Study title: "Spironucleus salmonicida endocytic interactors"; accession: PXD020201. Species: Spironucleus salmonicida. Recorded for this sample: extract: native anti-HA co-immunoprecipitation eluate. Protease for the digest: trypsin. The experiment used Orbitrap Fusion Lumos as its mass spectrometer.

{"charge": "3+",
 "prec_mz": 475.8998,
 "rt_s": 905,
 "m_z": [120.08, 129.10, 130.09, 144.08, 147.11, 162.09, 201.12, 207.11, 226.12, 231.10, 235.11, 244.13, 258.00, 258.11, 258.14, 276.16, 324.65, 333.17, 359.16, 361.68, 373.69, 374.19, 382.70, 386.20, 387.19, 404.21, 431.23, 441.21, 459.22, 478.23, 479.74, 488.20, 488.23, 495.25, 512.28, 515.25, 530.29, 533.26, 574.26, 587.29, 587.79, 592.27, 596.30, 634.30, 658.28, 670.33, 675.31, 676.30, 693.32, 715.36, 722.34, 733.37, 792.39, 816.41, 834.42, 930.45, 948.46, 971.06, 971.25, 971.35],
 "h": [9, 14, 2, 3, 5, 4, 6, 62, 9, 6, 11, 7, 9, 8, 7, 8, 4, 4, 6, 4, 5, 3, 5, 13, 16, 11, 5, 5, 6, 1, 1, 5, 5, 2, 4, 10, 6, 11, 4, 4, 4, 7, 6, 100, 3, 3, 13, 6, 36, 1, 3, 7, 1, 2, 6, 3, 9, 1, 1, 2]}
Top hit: SFDKNTVTEQEK
Posterior probability: 99%
Next best: nothing close
Mods: none
Elemental formula: C60H96N16O24
Calculated monoisotopic mass: 1424.6783 Da
Cleavages seen: 9 of 11
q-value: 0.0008
Taxon: Spironucleus salmonicida
Residues whose order the peaks leave open: S1-F2, D3-K4
Fragment matches: immonium F 120.08, y1-H2O 129.10, y1-NH3 130.09, y1 147.11, internal-TV 201.12, a2 207.11, internal-TE 231.10, b2 235.11, internal-DK 244.13, internal-EQ 258.11, y2-H2O 258.14, y2 276.16, internal-TEQ 359.16, y3-H2O 386.20, y3-NH3 387.19, y3 404.21, internal-DKNT 459.22, b4 478.23, internal-TEQE 488.20, y4-H2O 515.25, y4 533.26, b5-H2O 574.26, y10-H2O^2 587.29, y10-H2O^2 13C 587.79, b5 592.27, y10^2 596.30, y5 634.30, b6-H2O 675.31, b6-NH3 676.30, b6 693.32, y6-H2O 715.36, y6 733.37, b7 792.39, y7-H2O 816.41, y7 834.42, y8-H2O 930.45, y8 948.46